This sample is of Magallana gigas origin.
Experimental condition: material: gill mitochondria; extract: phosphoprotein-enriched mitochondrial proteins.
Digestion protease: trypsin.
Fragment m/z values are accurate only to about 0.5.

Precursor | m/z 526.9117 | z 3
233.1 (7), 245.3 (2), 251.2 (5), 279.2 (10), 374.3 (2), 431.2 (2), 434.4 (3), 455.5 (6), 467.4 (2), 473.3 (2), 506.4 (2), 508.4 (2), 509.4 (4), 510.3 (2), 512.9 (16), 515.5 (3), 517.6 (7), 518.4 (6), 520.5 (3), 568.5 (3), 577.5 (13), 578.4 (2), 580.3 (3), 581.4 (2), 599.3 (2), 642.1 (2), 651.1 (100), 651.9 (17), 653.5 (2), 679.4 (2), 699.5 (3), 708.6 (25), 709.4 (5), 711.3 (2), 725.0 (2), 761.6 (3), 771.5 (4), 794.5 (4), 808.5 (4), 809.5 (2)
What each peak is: y7++ = 455.5; y8++ +D = 512.9; y9++ +E = 577.5; y10++ +F = 651.1; y11++ +D = 708.6; b2+ +YD = 279.2; a2+ = 251.2
Best candidate: YDFEDGTWVYKR
Posterior probability: 0.99
Matched intensity: 61% | Cleavages seen: 5 of 11 | Precursor neutral mass: 1577.713 Da